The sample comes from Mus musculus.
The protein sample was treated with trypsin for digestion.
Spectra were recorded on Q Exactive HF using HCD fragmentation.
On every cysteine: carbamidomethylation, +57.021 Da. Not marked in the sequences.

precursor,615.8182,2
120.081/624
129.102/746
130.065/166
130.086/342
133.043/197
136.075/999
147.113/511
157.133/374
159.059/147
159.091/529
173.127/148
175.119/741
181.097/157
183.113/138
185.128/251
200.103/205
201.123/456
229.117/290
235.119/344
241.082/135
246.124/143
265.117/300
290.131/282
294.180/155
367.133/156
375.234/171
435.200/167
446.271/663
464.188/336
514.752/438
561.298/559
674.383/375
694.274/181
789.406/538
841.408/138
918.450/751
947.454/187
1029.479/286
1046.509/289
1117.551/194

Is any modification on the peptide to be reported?
No.

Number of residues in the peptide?
A total of 11 residues.

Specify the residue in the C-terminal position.
R, that is, arginine.

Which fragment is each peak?
- 175.119: y1+ +R
- 375.234: y3+ +SL
- 446.271: y4+ +A
- 561.298: y5+ +D
- 674.383: y6+ +L
- 789.406: y7+ +D
- 918.450: y8+ +E
- 1046.509: y9+ +Q
- 1117.551: y10+ +A
- 185.128: b2+ +LA
- 1029.479: y9-NH3+
- 514.752: y9-H2O++
- 157.133: a2+
- 173.127: internal SL-CO
- 183.113: internal SL-H2O
- 200.103: internal AQ
- 201.123: internal SL
- 229.117: internal DL

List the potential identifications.
- LAQEDLDASLR (confidence 99%)

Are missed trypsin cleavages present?
None present.

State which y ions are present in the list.
y1, y3, y4, y5, y6, y7, y8, y9 and y10.

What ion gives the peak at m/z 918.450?
The peak at m/z 918.450 comes from y8+, that is, the last 8 residues (EDLDASLR), charge 1+.

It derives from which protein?
Tetratricopeptide repeat protein 21B (Ttc21b, Q0HA38), residues 928 to 938.